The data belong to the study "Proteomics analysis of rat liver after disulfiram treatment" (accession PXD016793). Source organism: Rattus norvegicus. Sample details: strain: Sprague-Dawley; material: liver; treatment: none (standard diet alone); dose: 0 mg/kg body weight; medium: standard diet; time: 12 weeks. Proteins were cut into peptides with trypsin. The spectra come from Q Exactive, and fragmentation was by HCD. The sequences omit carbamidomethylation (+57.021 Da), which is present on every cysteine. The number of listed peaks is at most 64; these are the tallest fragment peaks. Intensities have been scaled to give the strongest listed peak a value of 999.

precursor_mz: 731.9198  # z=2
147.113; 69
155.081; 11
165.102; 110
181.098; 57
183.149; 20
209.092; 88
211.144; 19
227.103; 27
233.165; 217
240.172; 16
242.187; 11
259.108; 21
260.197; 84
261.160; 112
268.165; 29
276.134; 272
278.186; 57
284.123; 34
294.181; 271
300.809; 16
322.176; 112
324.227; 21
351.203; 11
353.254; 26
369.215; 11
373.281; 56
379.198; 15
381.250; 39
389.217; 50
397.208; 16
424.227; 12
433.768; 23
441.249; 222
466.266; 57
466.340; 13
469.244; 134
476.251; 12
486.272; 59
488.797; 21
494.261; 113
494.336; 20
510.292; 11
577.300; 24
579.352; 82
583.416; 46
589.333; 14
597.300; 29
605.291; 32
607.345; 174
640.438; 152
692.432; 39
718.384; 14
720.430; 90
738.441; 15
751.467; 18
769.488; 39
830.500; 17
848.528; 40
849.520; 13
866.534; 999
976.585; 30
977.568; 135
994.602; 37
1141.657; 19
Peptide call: [Gln->pyro-Glu]-QPIFQPEGPIILK
Posterior probability: 99%
Other possibilities: none close
Molecular formula: C71H111N15O18
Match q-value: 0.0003
Source protein: Cytochrome P450 3A18 (Cyp3a18, Q64581)
Taxon: Rattus norvegicus
Order taken from the database: Q1-P2, P9-I10
Peaks accounted for:
147.113; 69 "y1"
155.081; 11 "int GP"
165.102; 110 "none"
181.098; 57 "a2"
183.149; 20 "int PI-CO"
209.092; 88 "b2"
211.144; 19 "int PI"
227.103; 27 "int PE"
233.165; 217 "int IF-CO"
240.172; 16 "none"
242.187; 11 "y2-H2O"
259.108; 21 "none"
260.197; 84 "y2"
261.160; 112 "int IF"
268.165; 29 "int GPI"
276.134; 272 "int FQ"
278.186; 57 "none"
284.123; 34 "int PEG"
294.181; 271 "a3"
300.809; 16 "none"
322.176; 112 "b3"
324.227; 21 "int PII"
351.203; 11 "none"
353.254; 26 "none"
369.215; 11 "none"
373.281; 56 "y3"
379.198; 15 "none"
381.250; 39 "int GPII"
389.217; 50 "int IFQ"
397.208; 16 "int EGPI"
424.227; 12 "none"
433.768; 23 "y8^2"
441.249; 222 "a4"
466.266; 57 "none"
466.340; 13 "none"
469.244; 134 "b4"
476.251; 12 "none"
486.272; 59 "int PIFQ"
488.797; 21 "y9-H2O^2"
494.261; 113 "int PEGPI"
494.336; 20 "none"
510.292; 11 "none"
577.300; 24 "none"
579.352; 82 "none"
583.416; 46 "y5"
589.333; 14 "none"
597.300; 29 "b5"
605.291; 32 "none"
607.345; 174 "int PEGPII"
640.438; 152 "y6"
692.432; 39 "none"
718.384; 14 "none"
720.430; 90 "none"
738.441; 15 "none"
751.467; 18 "y7-H2O"
769.488; 39 "y7"
830.500; 17 "none"
848.528; 40 "y8-H2O"
849.520; 13 "none"
866.534; 999 "y8"
976.585; 30 "y9-H2O"
977.568; 135 "y9-NH3"
994.602; 37 "y9"
1141.657; 19 "y10"